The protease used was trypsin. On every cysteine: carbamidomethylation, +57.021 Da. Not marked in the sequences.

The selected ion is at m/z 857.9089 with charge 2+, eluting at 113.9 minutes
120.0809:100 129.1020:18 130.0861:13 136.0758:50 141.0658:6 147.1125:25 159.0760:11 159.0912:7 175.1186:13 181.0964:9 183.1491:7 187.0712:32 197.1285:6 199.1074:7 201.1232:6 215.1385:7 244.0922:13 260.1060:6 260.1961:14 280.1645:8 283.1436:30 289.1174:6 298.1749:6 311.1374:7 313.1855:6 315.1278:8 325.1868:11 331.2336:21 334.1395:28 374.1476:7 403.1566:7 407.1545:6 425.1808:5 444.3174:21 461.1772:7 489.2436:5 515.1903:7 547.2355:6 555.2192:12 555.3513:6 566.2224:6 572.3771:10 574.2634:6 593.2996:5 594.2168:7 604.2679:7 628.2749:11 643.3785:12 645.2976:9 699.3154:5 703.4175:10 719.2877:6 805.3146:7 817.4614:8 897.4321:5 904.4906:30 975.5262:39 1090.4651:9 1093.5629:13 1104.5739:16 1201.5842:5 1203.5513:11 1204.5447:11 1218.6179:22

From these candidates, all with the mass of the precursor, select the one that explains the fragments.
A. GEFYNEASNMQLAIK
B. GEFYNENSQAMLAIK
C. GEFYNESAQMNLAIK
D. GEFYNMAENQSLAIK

GEFYNEASNMQLAIK, labeled A.

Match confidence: high
Peak identities:
F immonium: 120.0809
y1-H2O: 129.1020
y1-NH3: 130.0861
Y immonium: 136.0758
y1: 147.1125
a2: 159.0760
b2: 187.0712
int NE: 244.0922
int MQ: 260.1060
y2: 260.1961
int FY-CO: 283.1436
int FY: 311.1374
int QLA: 313.1855
int NEA: 315.1278
y3: 331.2336
b3: 334.1395
int NMQ: 374.1476
int YNE: 407.1545
int FYN: 425.1808
y4: 444.3174
int SNMQ: 461.1772
y5-NH3: 555.3513
y5: 572.3771
b5-NH3: 594.2168
y6: 703.4175
y7: 817.4614
y8: 904.4906
y9: 975.5262
y10: 1104.5739
y11-NH3: 1201.5842
y11: 1218.6179